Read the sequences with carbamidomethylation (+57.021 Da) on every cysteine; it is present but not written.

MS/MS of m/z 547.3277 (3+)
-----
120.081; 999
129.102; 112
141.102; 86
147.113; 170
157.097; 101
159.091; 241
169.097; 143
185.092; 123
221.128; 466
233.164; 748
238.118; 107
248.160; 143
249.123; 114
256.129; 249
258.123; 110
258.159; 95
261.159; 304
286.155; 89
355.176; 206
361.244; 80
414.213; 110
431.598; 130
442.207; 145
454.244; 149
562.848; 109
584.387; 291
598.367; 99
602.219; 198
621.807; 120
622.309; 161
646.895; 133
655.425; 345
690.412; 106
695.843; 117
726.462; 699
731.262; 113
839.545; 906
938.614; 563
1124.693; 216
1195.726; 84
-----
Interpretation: LFSPAWVLAAPRALK - 99%
Modified residues: none; Formula: C80H126N20O17; Theoretical neutral mass: 1638.9610 Da; Taxon: Trichoplusia ni; Precursor neutral mass: 1638.961 Da
Interpreted peaks: 147.113 -> y1, 584.387 -> y5, 655.425 -> y6, 726.462 -> y7, 839.545 -> y8, 938.614 -> y9, 1124.693 -> y10, 562.848 -> y10 2+, 1195.726 -> y11, 598.367 -> y11 2+, 646.895 -> y12 2+, 431.598 -> y12 3+, 690.412 -> y13 2+, 261.159 -> b2, 129.102 -> y1-H2O, 233.164 -> a2, 141.102 -> int(PA-CO), 157.097 -> int(SP-CO), 169.097 -> int(PA), 185.092 -> int(SP), 238.118 -> int(SPA-H2O), 256.129 -> int(SPA), 258.123 -> int(AW), 258.159 -> int(WV-CO), 286.155 -> int(WV), 355.176 -> int(PAW), 442.207 -> int(SPAW), 454.244 -> int(PAWV), 120.081 -> F immonium, 159.091 -> W immonium

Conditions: The sample material stems from Trichoplusia ni. Experimental condition: strain: High Five cells; material: purified recombinant human UBR4/KCMF1/CALM1 complex with copurified insect proteins; extract: HisTrap affinity and size-exclusion purification. The protein sample was treated with trypsin for digestion. Spectra from Orbitrap Exploris 480, fragmentation method HCD.